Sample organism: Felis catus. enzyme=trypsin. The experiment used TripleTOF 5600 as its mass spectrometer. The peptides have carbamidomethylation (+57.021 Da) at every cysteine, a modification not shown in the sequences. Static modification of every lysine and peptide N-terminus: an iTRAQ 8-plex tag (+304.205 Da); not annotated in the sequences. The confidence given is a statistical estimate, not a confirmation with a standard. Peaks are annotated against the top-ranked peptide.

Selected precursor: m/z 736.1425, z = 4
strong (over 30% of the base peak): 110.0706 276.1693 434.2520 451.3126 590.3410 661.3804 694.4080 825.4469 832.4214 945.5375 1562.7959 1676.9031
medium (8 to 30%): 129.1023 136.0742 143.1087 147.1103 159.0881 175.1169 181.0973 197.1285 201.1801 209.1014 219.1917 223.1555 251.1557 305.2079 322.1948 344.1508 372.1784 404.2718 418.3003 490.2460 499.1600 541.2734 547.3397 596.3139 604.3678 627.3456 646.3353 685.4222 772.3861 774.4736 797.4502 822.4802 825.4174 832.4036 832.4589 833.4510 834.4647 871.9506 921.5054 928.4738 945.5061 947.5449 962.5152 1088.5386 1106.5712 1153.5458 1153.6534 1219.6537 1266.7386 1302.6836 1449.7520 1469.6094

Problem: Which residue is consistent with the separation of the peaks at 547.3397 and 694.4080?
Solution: A difference of 147.0683 is observed; it matches phenylalanine (F), residue mass 147.0684.

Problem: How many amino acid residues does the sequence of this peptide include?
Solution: 23 residues.

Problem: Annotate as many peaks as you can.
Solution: 175.1169 [y1 +R], 276.1693 [y2 +T], 832.4214 [y7], 945.5061 [y8 +I], 434.2520 [b1 +E], 547.3397 [b2 +I], 694.4080 [b3 +F], 825.4469 [b4 +M], 962.5152 [b5 +H], 1106.5712 [b7 +SG], 1219.6537 [b8 +L], 1562.7959 [b11 +TQN], 928.4738 [y8-NH3], 1088.5386 [b7-H2O], 1302.6836 [b9-H2O], 921.5054 [b14-H2O^2+], 797.4502 [a4], 209.1014 [internal AH], 110.0706 [imm(H)]

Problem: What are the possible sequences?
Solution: EIFMHSGLTQNLLAHIWALADTR
Est. probability: 99%

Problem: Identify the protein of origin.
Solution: Epidermal growth factor receptor pathway substrate 15 like 1 (EPS15L1, A0ABI8AP85), residues 379 to 401.

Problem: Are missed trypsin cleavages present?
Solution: No, none.